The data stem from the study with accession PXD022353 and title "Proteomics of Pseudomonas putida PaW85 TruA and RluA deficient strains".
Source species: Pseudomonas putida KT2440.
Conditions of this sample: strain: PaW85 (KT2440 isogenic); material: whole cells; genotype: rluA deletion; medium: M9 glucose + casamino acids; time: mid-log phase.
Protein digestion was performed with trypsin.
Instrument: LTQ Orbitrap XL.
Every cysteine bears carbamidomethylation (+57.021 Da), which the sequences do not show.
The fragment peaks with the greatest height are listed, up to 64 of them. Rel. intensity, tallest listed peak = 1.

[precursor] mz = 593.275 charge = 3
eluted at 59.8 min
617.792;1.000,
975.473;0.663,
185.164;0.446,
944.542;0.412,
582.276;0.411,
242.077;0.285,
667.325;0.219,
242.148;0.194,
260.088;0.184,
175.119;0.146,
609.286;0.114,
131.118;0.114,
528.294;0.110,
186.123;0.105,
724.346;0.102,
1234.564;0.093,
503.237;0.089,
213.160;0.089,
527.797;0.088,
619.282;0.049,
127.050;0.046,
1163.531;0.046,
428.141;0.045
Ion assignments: 127.050 -> b2-H2O, 175.119 -> y1, 186.123 -> int. GK, 242.077 -> b3-H2O, 260.088 -> b3, 428.141 -> b5-NH3, 503.237 -> y8²⁺, 582.276 -> y10²⁺, 609.286 -> y11-NH3²⁺, 617.792 -> y11²⁺, 619.282 -> y4, 667.325 -> y12²⁺, 724.346 -> y13²⁺, 1163.531 -> y10, 1234.564 -> y11
First choice: GSDANVAGTSNGKEWER
Est. probability: 0.99
Modifications: none | Monoisotopic mass: 1776.8027 Da | Explained intensity: 58% | Bonds covered: 8 of 16 | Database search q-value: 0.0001 | Species: Pseudomonas putida | Neutral mass: 1776.803 Da